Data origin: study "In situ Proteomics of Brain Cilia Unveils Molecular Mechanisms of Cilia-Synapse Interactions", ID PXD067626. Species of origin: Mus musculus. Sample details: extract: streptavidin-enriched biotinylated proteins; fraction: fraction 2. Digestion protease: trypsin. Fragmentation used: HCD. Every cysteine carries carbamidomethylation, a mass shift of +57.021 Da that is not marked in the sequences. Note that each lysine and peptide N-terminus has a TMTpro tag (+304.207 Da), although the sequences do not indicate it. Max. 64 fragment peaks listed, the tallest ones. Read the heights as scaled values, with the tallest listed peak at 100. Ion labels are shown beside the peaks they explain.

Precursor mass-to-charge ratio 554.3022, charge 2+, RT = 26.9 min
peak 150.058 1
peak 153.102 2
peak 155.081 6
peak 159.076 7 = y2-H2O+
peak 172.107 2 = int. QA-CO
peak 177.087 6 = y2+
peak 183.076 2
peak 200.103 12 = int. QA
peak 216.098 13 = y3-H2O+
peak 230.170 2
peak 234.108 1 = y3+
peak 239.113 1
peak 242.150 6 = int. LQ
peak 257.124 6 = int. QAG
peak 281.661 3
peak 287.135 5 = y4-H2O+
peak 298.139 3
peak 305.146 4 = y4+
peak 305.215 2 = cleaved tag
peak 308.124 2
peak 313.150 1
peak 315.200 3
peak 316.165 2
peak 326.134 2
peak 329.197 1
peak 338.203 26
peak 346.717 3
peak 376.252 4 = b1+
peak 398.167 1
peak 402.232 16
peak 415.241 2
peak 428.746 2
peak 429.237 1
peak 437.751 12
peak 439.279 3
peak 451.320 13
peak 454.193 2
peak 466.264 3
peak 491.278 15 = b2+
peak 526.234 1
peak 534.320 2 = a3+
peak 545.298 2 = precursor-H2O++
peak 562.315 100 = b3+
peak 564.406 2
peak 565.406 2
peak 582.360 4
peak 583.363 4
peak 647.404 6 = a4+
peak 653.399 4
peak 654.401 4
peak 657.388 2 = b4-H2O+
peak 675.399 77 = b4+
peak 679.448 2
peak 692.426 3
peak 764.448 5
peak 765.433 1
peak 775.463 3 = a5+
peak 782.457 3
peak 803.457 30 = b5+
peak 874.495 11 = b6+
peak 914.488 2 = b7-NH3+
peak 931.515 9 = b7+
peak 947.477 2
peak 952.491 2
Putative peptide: ADALQAGAS, 99%
Modified residues: only the fixed ones
Formula: C40[13C]7H79N11[15N]2O17
Monoisotopic mass: 1106.5892 Da
Precursor mass error: +0.5 ppm
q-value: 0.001
Observed mass: 1106.590 Da
Specificity: one end was not made by the enzyme